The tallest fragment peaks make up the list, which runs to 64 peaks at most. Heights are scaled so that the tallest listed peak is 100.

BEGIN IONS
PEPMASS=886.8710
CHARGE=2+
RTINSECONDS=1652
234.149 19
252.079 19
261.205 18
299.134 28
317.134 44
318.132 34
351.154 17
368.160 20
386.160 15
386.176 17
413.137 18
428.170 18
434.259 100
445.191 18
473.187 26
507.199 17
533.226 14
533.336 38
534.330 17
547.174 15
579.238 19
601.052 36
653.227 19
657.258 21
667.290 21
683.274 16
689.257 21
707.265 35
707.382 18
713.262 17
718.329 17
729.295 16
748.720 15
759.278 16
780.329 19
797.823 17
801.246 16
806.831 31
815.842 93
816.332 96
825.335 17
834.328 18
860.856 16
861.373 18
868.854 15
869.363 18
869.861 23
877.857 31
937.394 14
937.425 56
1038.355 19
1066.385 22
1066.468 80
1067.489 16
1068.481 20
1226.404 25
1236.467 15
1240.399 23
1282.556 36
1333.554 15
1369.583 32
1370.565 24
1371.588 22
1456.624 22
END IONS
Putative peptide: AAC[+71.0371]SSSEEDDC[+71.0371]VSLSK
Confidence: 99%
Formula: C68H113N19O32S2
Calculated mass: 1771.7240 Da
Precursor error: +1.9 ppm
Intensity explained: 40%
Backbone bonds with an ion: 10 of 15
Organism: Homo sapiens
Peak assignments: y2 234.149; y4 434.259; y5 533.336; y6 707.382; y8 937.425; y9 1066.468; y11 1282.556; y12 1369.583; y13 1456.624; y14(2+) 815.842; b7 707.265; b11 1240.399; y14-H2O(2+) 806.831; b5-H2O 473.187; b7-H2O 689.257; p-H2O(2+) 877.857

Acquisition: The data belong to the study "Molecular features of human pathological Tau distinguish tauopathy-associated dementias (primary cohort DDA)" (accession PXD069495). The sample is from Homo sapiens. Experimental condition: material: cerebral cortex; clinical group: chronic traumatic encephalopathy; extract: sarkosyl-insoluble fraction. The digestion used trypsin. For these measurements the instrument was timsTOF Pro.